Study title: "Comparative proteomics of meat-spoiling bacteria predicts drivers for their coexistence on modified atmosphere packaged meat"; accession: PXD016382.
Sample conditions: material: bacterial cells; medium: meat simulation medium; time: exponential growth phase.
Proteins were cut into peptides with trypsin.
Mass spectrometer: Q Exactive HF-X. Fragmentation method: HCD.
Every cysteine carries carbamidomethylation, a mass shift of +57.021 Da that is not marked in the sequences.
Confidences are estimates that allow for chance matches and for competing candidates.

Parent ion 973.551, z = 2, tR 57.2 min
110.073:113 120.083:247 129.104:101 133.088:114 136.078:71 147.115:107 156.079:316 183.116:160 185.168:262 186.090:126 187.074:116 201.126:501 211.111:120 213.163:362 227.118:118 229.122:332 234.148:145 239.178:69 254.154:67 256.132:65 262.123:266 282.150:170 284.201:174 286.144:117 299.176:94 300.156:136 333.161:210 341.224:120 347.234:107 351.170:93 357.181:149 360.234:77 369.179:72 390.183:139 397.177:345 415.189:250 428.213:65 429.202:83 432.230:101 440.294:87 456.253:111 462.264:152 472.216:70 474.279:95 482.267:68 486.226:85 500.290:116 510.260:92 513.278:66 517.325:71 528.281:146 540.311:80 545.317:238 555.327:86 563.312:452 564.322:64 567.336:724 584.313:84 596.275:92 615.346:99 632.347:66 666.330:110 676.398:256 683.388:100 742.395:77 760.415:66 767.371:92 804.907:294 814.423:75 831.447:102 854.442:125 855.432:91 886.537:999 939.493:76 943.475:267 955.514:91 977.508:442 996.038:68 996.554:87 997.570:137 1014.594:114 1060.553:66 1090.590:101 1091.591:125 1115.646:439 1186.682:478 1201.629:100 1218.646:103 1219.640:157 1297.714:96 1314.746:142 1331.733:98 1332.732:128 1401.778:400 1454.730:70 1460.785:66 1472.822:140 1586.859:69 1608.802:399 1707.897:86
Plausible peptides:
1. LVFNASQATQPIITDLSK (firm, 99%)
Explained intensity: 40% | Backbone bonds with an ion: 15 of 17 | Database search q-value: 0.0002 | Observed mass: 1945.087 Da | Order not fixed by the main ion series: L1-V2, P11-I12
Annotation: 147.115: y1; 234.148: y2; 347.234: y3; 462.264: y4; 563.312: y5; 676.398: y6; 886.537: y8; 1014.594: y9; 1115.646: y10; 1186.682: y11; 1314.746: y12; 1401.778: y13; 1472.822: y14; 1586.859: y15; 213.163: b2; 360.234: b3; 474.279: b4; 545.317: b5; 632.347: b6; 760.415: b7; 831.447: b8; 1060.553: b10; 129.104: y1-H2O; 997.570: y9-NH3; 1297.714: y12-NH3; 742.395: b7-H2O; 814.423: b8-NH3; 185.168: a2; 517.325: a5; 333.161: internal FNA; 432.230: internal VFNA; 540.311: internal PIITD; 120.083: Imm-F